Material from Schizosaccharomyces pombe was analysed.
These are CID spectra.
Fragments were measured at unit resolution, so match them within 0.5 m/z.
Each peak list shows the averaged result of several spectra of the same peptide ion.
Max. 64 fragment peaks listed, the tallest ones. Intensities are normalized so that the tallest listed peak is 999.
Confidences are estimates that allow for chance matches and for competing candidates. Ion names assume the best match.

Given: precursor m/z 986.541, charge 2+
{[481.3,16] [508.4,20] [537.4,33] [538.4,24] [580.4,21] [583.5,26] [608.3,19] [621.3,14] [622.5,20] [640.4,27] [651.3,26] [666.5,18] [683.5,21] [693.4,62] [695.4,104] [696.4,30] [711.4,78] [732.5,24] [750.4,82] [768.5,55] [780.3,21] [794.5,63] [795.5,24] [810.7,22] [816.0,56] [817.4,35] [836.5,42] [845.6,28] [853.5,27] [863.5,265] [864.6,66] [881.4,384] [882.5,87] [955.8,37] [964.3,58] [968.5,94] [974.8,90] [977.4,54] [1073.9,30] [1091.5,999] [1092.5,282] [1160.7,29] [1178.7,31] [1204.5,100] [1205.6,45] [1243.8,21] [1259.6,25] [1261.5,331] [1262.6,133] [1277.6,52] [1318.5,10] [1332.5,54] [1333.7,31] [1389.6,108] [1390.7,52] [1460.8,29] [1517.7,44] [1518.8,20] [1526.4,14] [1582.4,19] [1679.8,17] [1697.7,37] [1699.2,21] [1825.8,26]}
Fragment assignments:
608.3 → y6
794.5 → y8 +VS
1091.5 → y11 +PSI
1204.5 → y12 +L
1261.5 → y13 +G
1332.5 → y14 +A
1389.6 → y15 +G
1460.8 → y16 +A
1517.7 → y17 +G
816.0 → y18++ +L
640.4 → b7
711.4 → b8 +A
768.5 → b9 +G
881.4 → b10 +L
1178.7 → b13 +PSI
1277.6 → b14 +V
1697.7 → b18
1825.8 → b20 +GA
693.4 → b8-H2O
750.4 → b9-H2O
863.5 → b10-H2O
1160.7 → b13-H2O
1259.6 → b14-H2O
1679.8 → b18-H2O
853.5 → a10
695.4 → y7 or y15++
795.5 → y8 isotope
864.6 → b10-H2O isotope
882.5 → b10 isotope
1092.5 → y11 isotope
1205.6 → y12 isotope
1262.6 → y13 isotope
1333.7 → y14 isotope
1390.7 → y15 isotope
1518.8 → y17 isotope
Possible sequences: {"VLELGAGAGLPSIVSAFDGAK": "99%"}
Calculated monoisotopic mass: 1971.0677 Da; Cleavages seen: 13 of 20; Protein: Protein N-terminal and lysine N-methyltransferase efm7 (nnt1, Q9UT28); Protein positions: 80-100